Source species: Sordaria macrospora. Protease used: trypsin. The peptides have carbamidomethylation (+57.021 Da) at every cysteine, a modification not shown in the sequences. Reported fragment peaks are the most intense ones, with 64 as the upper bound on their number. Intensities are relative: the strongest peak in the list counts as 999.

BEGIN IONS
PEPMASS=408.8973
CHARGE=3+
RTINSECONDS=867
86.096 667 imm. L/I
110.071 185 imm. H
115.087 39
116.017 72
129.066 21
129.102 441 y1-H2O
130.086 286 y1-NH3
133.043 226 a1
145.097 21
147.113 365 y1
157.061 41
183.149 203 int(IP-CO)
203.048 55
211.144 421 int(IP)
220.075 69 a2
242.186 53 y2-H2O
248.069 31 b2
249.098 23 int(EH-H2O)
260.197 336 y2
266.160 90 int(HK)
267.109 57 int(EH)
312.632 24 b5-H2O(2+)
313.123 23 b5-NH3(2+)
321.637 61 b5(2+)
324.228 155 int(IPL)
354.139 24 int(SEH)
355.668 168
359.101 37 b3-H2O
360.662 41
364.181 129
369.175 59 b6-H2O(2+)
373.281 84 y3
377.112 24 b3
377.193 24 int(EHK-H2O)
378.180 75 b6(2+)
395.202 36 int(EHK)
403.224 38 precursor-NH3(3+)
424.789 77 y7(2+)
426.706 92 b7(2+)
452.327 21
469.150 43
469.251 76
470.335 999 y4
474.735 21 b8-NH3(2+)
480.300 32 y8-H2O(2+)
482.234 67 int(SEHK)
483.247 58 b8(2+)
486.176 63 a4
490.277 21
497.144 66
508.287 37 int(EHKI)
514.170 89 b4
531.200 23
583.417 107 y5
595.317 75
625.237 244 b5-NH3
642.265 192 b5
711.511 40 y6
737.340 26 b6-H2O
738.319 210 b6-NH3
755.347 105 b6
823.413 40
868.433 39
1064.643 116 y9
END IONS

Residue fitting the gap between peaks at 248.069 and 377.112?
The match is glutamate (E): gap 129.043, residue mass 129.043.

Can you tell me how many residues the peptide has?
10 residues in total.

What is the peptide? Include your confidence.
CSEHKIPLIK 99%

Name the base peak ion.
The signal at m/z 470.335 corresponds to y4, namely the last 4 residues (PLIK), charge 1+.

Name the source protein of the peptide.
40S ribosomal protein S12 (SMACR_02194, A0A8S8ZUY9), residues 85 to 94.

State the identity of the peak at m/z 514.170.
The ion b4 gives the peak at m/z 514.170; it corresponds to the first 4 residues (CSEH), charge 1+.

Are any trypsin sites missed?
Cleavage did not occur after K5; the total is 1.